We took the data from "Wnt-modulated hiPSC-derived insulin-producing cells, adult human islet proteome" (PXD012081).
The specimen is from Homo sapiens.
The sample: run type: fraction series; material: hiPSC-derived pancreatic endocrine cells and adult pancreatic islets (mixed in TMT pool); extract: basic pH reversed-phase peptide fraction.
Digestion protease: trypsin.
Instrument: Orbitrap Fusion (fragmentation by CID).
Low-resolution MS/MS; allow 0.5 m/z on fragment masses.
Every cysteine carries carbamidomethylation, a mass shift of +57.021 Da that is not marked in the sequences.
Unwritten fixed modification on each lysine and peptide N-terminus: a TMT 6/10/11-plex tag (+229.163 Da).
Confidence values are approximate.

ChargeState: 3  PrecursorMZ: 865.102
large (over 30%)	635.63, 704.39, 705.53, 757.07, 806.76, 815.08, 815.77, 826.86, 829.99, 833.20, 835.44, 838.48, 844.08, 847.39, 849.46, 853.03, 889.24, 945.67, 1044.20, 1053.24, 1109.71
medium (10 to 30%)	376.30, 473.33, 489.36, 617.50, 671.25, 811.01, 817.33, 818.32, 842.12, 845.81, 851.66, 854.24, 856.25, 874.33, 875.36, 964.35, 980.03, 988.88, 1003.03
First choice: NQTWDEHEASSDFISQLK (confident)
Intensity explained: 44% | Cleavages seen: 8 of 17 | Taxon: Homo sapiens | Observed mass: 2592.284 Da
Assignments: 889.24 b13++; 704.39 y4; 945.67 b14++; 1109.71 b17++; 1053.24 b16++; 815.77 b12++; 705.53 y4 isotope; 376.30 y1; 874.33 b5; 980.03 b15-H2O++; 817.33 y5; 671.25 b9++; 856.25 b5-H2O; 489.36 y2; 617.50 y3; 988.88 b15++; 964.35 y6; 818.32 y5 isotope